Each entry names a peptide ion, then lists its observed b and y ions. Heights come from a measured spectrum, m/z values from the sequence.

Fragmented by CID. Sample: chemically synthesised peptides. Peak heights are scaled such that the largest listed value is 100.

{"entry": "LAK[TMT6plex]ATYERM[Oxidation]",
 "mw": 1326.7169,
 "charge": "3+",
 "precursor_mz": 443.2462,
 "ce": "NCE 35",
 "mz_values": [166.053, 185.128, 226.102, 271.697, 307.634, 322.154, 357.739, 393.676, 451.197, 503.792, 542.386, 572.305, 581.843, 607.824, 613.423, 614.260, 714.471, 715.308, 786.345],
 "intensity_values": [5, 12, 1, 36, 18, 11, 50, 17, 21, 20, 37, 100, 18, 7, 6, 90, 3, 35, 12],
 "ion": ["y1+", "b2+", "y3++", "b3++", "y4++", "y2+", "b5++", "y6++", "y3+", "b7++", "b3+", "y7++", "b8++", "y8++", "b4+", "y4+", "b5+", "y5+", "y6+"]}

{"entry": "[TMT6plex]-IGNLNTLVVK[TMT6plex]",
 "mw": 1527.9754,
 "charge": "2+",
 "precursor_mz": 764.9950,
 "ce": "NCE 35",
 "mz_values": [343.254, 376.276, 400.276, 475.344, 514.319, 574.413, 627.403, 687.497, 741.446, 788.544, 842.493, 902.587, 955.577, 1015.671, 1054.646, 1129.714, 1153.714, 1186.736],
 "intensity_values": [31, 100, 14, 89, 52, 68, 41, 55, 52, 36, 38, 59, 63, 28, 92, 13, 76, 73],
 "ion": ["b1+", "y1+", "b2+", "y2+", "b3+", "y3+", "b4+", "y4+", "b5+", "y5+", "b6+", "y6+", "b7+", "y7+", "b8+", "y8+", "b9+", "y9+"]}

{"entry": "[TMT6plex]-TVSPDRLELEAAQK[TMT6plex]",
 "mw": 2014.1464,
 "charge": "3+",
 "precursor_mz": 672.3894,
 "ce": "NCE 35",
 "mz_values": [331.218, 376.276, 430.286, 443.253, 499.795, 504.334, 517.318, 564.317, 565.835, 575.371, 614.371, 620.859, 643.885, 646.409, 685.380, 720.898, 729.398, 749.925, 756.417, 775.451, 793.441, 820.446, 842.975, 885.499, 888.535, 1017.578, 1127.626, 1130.662, 1369.752, 1440.790, 1511.827, 1639.885],
 "intensity_values": [11, 22, 12, 16, 6, 19, 16, 42, 2, 21, 2, 14, 100, 49, 44, 15, 48, 13, 22, 15, 21, 22, 40, 2, 27, 6, 4, 11, 4, 2, 4, 1],
 "ion": ["b1+", "y1+", "b2+", "b6++", "b7++", "y2+", "b3+", "b8++", "y8++", "y3+", "b4+", "b9++", "y9++", "y4+", "b10++", "b11++", "b5+", "y11++", "b12++", "y5+", "y12++", "b13++", "y13++", "b6+", "y6+", "y7+", "b8+", "y8+", "b10+", "b11+", "b12+", "b13+"]}

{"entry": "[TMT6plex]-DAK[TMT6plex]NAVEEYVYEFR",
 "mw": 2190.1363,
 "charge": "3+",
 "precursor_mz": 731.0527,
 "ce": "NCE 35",
 "mz_values": [322.187, 345.197, 387.250, 416.234, 444.271, 451.230, 479.790, 529.324, 593.845, 614.293, 617.293, 658.367, 709.833, 713.362, 739.898, 773.492, 789.432, 870.964, 876.425, 887.535, 888.462, 923.980, 935.485, 958.572, 1005.468, 1009.020, 1057.641, 1134.510, 1186.683, 1233.579, 1304.616, 1315.726, 1418.659, 1478.789],
 "intensity_values": [48, 20, 5, 4, 21, 2, 34, 41, 45, 14, 2, 74, 11, 15, 59, 3, 100, 29, 25, 3, 9, 60, 76, 3, 20, 27, 3, 28, 2, 11, 7, 2, 4, 1],
 "ion": ["y2+", "b1+", "b3++", "b2+", "b4++", "y3+", "b5++", "b6++", "b7++", "y4+", "y9++", "b8++", "y11++", "y5+", "b9++", "b3+", "b10++", "b11++", "y6+", "b4+", "y12++", "y13++", "b12++", "b5+", "y7+", "b13++", "b6+", "y8+", "b7+", "y9+", "y10+", "b8+", "y11+", "b9+"]}

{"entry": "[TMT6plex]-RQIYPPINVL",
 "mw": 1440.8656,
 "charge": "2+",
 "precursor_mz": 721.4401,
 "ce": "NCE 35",
 "mz_values": [386.271, 444.269, 492.795, 514.330, 549.337, 555.350, 606.359, 627.414, 652.403, 655.893, 790.477, 815.466, 887.530, 1097.667, 1211.710],
 "intensity_values": [2, 10, 17, 1, 18, 2, 100, 6, 55, 82, 53, 4, 4, 12, 7],
 "ion": ["b1+", "b5++", "b6++", "b2+", "b7++", "y5+", "b8++", "b3+", "y6+", "b9++", "b4+", "y7+", "b5+", "b7+", "b8+"]}

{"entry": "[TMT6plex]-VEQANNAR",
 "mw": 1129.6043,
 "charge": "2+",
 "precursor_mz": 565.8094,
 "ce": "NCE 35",
 "mz_values": [175.119, 237.625, 246.156, 273.143, 329.239, 337.172, 360.199, 401.694, 458.281, 474.242, 545.279, 586.340, 657.377, 673.338, 771.420, 802.380, 885.463, 956.500],
 "intensity_values": [18, 2, 7, 2, 55, 2, 7, 4, 100, 15, 41, 41, 59, 67, 43, 99, 44, 60],
 "ion": ["y1+", "y4++", "y2+", "y5++", "b1+", "y6++", "y3+", "y7++", "b2+", "y4+", "y5+", "b3+", "b4+", "y6+", "b5+", "y7+", "b6+", "b7+"]}

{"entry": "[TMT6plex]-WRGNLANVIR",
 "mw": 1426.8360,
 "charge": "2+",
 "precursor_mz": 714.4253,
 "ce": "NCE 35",
 "mz_values": [288.203, 343.221, 387.271, 416.250, 428.754, 464.272, 501.314, 506.804, 521.293, 570.827, 572.351, 627.369, 629.372, 685.436, 743.415, 799.478, 856.499, 927.536, 1012.601, 1041.579, 1140.648, 1253.732],
 "intensity_values": [6, 2, 6, 10, 2, 10, 6, 10, 98, 57, 30, 100, 8, 59, 6, 6, 57, 11, 3, 19, 22, 75],
 "ion": ["y2+", "y6++", "y3+", "b1+", "y8++", "b6++", "y4+", "y9++", "b7++", "b8++", "y5+", "b9++", "b3+", "y6+", "b4+", "y7+", "y8+", "b6+", "y9+", "b7+", "b8+", "b9+"]}